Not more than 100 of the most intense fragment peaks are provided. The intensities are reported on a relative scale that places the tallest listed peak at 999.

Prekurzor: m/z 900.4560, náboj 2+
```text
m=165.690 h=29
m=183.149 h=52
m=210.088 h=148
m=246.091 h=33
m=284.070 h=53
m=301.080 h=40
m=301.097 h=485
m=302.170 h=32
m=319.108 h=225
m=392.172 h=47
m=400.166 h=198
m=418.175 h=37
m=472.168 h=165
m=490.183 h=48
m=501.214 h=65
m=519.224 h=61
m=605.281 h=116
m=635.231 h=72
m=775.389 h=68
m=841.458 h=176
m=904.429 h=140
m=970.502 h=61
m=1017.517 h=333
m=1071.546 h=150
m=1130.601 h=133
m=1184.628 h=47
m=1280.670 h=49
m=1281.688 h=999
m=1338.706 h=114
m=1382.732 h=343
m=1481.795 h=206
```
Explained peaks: b(2)-H2O at 301.097, TVT internal at 302.170, b(2) at 319.108, b(3)-H2O at 400.166, b(3) at 418.175, b(4)-H2O at 501.214, b(4) at 519.224, y(7) at 841.458, y(8) at 970.502, y(9) at 1071.546, y(10) at 1184.628, y(11) at 1281.688, y(12) at 1382.732, y(13) at 1481.795
Putative peptide: (+57.02)-C(+57.02)TVTPLTEGSLYVFR 0.70; alternatively another sequence or form 0.30

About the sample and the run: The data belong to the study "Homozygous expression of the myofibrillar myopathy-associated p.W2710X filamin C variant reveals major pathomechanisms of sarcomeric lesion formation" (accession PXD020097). The sample under study is from Mus musculus. The study examines homozygous knock-in mice carrying the myofibrillar myopathy-associated filamin C p.W2711X truncation to uncover mechanisms of sarcomeric lesion formation. Type I and type II fibers were laser-microdissected from soleus muscle of homozygous and wild-type mice and compared by label-free spectral-counting proteomics. Conditions of this sample: material: soleus muscle fiber sarcoplasm, laser-microdissected; extract: tryptic digest. Proteolytic enzyme: trypsin. The measurements were made on Q Exactive.